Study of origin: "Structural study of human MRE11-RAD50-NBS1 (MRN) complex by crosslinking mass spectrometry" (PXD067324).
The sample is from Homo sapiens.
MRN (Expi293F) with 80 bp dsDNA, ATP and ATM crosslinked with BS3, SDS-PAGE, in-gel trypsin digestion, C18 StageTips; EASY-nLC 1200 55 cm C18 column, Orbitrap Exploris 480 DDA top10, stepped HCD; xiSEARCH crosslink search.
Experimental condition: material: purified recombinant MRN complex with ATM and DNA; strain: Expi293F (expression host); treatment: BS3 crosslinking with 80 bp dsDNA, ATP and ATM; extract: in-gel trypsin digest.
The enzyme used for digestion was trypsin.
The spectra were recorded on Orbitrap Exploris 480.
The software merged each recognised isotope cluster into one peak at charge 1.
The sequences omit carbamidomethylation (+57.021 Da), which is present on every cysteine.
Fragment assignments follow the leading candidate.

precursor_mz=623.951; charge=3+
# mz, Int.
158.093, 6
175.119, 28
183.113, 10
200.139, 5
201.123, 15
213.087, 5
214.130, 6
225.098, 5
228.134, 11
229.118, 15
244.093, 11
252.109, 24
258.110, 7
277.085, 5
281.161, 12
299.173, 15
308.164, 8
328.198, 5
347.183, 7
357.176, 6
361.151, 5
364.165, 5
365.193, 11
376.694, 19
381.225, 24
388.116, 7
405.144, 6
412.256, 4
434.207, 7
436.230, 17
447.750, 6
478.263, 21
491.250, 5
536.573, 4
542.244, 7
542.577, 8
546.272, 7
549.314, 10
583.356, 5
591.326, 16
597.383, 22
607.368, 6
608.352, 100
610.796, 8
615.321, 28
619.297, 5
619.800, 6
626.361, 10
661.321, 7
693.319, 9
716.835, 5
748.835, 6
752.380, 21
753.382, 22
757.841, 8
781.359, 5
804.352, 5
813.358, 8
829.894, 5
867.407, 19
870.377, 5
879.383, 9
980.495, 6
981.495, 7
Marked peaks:
175.119  y(1) +R
478.263  y(4) +TTT
615.321  y(5) +H
308.164  y(5)++
752.380  y(6) +H
376.694  y(6)++
867.407  y(7) +N[+0.9840]
434.207  y(7)++
980.495  y(8) +L
619.297  y(10)++ +EQ
229.118  b(2) +LD
357.176  b(3) +Q
158.093  y(1)-NH3
201.123  a(2)
405.144  int QEM[+15.9949]
619.800  y(10)++ isotope
981.495  y(8) isotope
Proposed sequence: LDQEM[+15.9949]EQLN[+0.9840]HHTTTR, 0.99
PTMs: oxidation on M5 and deamidation on N9
Calculated mass: 1868.8323 Da
Bond coverage: 9 of 14
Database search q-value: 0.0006
Source protein: DNA repair protein RAD50 (RAD50, Q92878)
Position in protein: 521-535
Organism: Homo sapiens
Order not fixed by the main ion series: L1-D2, E4-M5, E6-Q7